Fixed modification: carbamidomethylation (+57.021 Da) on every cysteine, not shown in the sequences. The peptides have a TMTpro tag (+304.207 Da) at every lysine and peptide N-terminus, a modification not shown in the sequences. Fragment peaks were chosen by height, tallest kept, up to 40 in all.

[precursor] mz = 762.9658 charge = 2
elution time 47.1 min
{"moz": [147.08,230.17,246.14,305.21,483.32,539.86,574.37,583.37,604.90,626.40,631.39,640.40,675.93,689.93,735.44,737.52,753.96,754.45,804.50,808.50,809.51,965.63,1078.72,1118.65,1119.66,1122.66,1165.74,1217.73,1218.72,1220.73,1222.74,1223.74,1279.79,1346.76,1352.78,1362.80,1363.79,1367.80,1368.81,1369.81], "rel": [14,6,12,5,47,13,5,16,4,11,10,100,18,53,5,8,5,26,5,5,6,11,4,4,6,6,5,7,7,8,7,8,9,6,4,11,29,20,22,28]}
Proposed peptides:
- KLDLSNVQ (firm)
Mods: only the fixed ones
Elemental formula: C55[13C]14H119N13[15N]4O20
Error: +0.1 ppm
Explained intensity: 51%
Backbone bonds with an ion: 6 of 7
Measured neutral mass: 1523.917 Da
Cleavage: one end was not made by the enzyme
Order not fixed by the main ion series: L2-D3
Identified fragments:
640.40 → b6++
689.93 → b7++
754.45 → parent-NH3++
583.37 → b5++
147.08 → y1
539.86 → b4++
246.14 → y2
965.63 → b3
631.39 → b6-H2O++
1279.79 → b6
737.52 → b1
1165.74 → b5
305.21 → intact tag
574.37 → b5-H2O++
753.96 → parent-H2O++
1078.72 → b4

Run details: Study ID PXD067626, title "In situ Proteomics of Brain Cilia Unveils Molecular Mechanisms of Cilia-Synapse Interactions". Material from Mus musculus was analysed. Experimental condition: extract: streptavidin-enriched biotinylated proteins; fraction: fraction 7. Protein digestion was performed with trypsin. Fragmentation technique: HCD.